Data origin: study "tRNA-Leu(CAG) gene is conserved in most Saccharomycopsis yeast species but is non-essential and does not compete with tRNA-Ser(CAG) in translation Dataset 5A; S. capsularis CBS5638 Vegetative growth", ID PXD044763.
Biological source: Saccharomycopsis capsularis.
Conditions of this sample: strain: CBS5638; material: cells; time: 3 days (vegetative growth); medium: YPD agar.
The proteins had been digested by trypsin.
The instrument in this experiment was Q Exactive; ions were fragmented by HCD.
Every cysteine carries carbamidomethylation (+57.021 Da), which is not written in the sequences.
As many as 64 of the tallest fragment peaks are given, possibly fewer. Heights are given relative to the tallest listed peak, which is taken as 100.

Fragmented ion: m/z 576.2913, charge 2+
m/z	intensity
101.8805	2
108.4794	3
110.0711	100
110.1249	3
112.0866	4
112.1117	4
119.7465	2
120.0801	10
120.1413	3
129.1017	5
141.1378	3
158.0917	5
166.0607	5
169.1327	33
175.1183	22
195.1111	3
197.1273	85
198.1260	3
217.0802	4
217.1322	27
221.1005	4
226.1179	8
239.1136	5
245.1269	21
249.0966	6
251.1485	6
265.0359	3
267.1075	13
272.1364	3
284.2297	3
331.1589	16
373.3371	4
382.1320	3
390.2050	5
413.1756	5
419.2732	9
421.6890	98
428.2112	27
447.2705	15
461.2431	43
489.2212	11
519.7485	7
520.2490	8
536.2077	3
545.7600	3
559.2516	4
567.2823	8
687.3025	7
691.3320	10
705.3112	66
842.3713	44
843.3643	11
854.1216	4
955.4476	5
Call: [+26.0157]-LGIHEDATNR (medium)
Measured neutral mass: 1150.568 Da
Identified fragments: 110.0711 [imm. H] | 112.0866 [imm. R-17] | 112.1117 [a1] | 158.0917 [y1-17] | 169.1327 [a2] | 175.1183 [y1] | 197.1273 [b2] | 239.1136 [int(HE-28)] | 249.0966 [int(HE-18)] | 251.1485 [int(IH)] | 267.1075 [int(HE)] | 272.1364 [y2-17] | 382.1320 [int(HED)] | 390.2050 [y3] | 413.1756 [y7-17^2] | 419.2732 [a4] | 421.6890 [y7^2] | 447.2705 [b4] | 461.2431 [y4] | 559.2516 [y5-17] | 567.2823 [p-18^2] | 687.3025 [y6-18] | 691.3320 [b6] | 705.3112 [y6] | 842.3713 [y7] | 955.4476 [y8]